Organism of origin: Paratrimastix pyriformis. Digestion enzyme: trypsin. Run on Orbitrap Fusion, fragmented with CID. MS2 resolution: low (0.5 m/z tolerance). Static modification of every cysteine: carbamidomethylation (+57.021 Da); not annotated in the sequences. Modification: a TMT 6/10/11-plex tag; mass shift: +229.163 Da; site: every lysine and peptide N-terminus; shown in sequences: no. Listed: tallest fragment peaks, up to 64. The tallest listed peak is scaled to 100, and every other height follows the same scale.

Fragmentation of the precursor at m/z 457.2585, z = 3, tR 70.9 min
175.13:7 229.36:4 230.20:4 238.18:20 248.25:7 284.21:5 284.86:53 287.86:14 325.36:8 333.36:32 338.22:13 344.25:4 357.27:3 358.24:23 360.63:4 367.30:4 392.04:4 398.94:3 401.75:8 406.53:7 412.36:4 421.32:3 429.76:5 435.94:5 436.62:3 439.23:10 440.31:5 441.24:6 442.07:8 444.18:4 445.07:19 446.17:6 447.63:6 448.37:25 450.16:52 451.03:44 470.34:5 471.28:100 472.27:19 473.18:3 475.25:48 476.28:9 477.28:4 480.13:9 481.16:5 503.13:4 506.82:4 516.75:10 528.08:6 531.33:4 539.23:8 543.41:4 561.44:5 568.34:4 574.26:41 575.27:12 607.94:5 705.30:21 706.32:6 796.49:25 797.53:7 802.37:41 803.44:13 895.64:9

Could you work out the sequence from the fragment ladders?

The precursor ion (m/z 457.2585, charge 3+) has a neutral mass of 1368.754 Da.

y series, C-terminal residue first, counted from water plus a proton (19.018):
y1 175.13: +156.11 = R
y2 338.22: +163.09 = Y
y3 475.25: +137.03 = H
y4 574.26: +99.01 = V
y5 705.30: +131.04 = M
y6 802.37: +97.07 = P
Whole peptide (MH+) minus the last y ion: 567.39 = residues not identified by this step

b ladder from the N-terminus, baseline proton = 1.007:
b1 358.24: +357.23 = Q with the terminal +229.16
b2 471.28: +113.04 = L/I
b3 568.34: +97.06 = P
b5 796.49: +228.15 = a gap (could be D + L/I, or E + V, or M + P, or N + N, in either order)
b6 895.64: +99.15 = V
Taking water and the last b ion from MH+ leaves 456.11 = a gap (could be K(+229.16) + V, in either order)

Matched to QLPPMVHYR, 1368.754 Da calc. The masses do not tell L from I, so that choice is not read from the ladders.

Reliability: confident, 99%
Assignments:
ion	m/z
y1	175.13
y3++	238.18
b3++	284.86
y4++	287.86
b4++	333.36
y2	338.22
b1	358.24
y6++	401.75
b6-H2O++	439.23
b6++	448.37
y7++	450.16
b2	471.28
b2 isotope	472.27
y3	475.25
y3 isotope	476.28
y8++	506.82
b7++	516.75
b3	568.34
y4	574.26
y4 isotope	575.27
y5	705.30
y5 isotope	706.32
b5	796.49
b5 isotope	797.53
y6	802.37
y6 isotope	803.44
b6	895.64